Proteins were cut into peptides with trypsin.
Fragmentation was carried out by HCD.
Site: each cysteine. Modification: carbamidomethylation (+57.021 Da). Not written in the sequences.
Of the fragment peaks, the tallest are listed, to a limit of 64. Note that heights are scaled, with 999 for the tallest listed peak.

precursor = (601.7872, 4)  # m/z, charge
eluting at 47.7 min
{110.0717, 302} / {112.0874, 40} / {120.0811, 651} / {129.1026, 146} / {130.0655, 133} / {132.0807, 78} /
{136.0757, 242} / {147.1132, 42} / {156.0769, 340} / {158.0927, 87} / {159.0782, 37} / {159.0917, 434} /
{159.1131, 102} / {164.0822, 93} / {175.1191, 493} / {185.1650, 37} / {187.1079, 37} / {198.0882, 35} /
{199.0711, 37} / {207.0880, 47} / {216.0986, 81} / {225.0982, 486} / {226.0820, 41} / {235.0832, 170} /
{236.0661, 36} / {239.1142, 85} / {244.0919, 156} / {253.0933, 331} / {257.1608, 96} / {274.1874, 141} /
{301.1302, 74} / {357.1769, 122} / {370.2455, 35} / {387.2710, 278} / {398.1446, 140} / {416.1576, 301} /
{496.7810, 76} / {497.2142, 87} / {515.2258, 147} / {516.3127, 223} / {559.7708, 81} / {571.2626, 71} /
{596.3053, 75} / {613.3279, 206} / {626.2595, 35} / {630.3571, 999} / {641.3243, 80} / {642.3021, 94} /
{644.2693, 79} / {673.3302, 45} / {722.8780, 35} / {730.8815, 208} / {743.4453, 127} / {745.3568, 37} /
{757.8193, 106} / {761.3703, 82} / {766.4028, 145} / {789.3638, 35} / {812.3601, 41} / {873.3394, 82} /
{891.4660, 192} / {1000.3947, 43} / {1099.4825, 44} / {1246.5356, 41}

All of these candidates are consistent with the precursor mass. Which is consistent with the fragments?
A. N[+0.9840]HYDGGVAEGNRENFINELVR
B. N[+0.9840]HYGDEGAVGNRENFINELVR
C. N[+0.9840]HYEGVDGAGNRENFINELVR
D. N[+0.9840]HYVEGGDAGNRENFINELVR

Option D.

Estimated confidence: 99%
Annotation: {"630.3571": "y5", "120.0811": "F immonium", "175.1191": "y1", "225.0982": "a2", "253.0933": "b2", "110.0717": "H immonium", "416.1576": "b3", "387.2710": "y3", "136.0757": "Y immonium", "516.3127": "y4", "730.8815": "y12++", "613.3279": "y5-NH3", "235.0832": "b2-H2O", "244.0919": "int EN", "515.2258": "b4", "766.4028": "y13++", "274.1874": "y2", "398.1446": "b3-H2O", "743.4453": "y6", "357.1769": "int INE", "757.8193": "b14++", "257.1608": "y2-NH3", "158.0927": "y1-NH3", "497.2142": "b4-H2O", "873.3394": "b8", "216.0986": "int EN-CO", "644.2693": "b5", "301.1302": "int HY", "226.0820": "int EN-H2O", "112.0874": "R-NH3 immonium", "236.0661": "b2-NH3", "370.2455": "y3-NH3", "626.2595": "b5-H2O"}